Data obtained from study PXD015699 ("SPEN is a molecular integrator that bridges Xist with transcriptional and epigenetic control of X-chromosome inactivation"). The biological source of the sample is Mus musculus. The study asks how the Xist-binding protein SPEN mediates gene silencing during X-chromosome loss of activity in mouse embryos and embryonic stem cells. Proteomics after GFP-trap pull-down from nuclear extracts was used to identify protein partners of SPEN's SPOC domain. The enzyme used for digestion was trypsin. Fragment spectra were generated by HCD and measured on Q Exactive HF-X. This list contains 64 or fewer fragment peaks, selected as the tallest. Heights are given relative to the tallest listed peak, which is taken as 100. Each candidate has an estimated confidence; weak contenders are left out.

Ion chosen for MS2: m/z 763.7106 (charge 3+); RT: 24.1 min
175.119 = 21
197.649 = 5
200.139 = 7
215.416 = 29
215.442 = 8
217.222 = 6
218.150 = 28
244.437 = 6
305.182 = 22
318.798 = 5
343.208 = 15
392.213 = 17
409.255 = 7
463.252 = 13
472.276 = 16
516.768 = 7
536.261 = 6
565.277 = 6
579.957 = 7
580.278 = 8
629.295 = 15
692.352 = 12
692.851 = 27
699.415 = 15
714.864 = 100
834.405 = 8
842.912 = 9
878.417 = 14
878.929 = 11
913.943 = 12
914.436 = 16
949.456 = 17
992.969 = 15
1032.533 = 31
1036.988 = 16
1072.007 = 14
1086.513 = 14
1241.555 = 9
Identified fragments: y2 (218.150), y3 (305.182), y4 (392.213), y5 (463.252), y8 (692.352), y12 (1032.533), y12^2 (516.768), b8 (914.436), b11^2 (565.277), b12^2 (629.295), b17^2 (842.912), b18^2 (878.417), b19^2 (913.943), b20^2 (949.456), b21^2 (992.969), b23^2 (1072.007), y2-H2O (200.139), y17-H2O^2 (714.864), b17-NH3^2 (834.405)
First choice: ADSRREQASGAQPTAASAAASSAK [0.90]
Modified residues: none
Calculated monoisotopic mass: 2288.1105 Da
Error: -0.2 ppm
Share of listed intensity explained: 61%
Backbone bonds with an ion: 11 of 23
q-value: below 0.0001
Taxon: Mus musculus
Measured neutral mass: 2288.110 Da
Order not shown by the fragments: A1-A8, S9-A11, P13-A16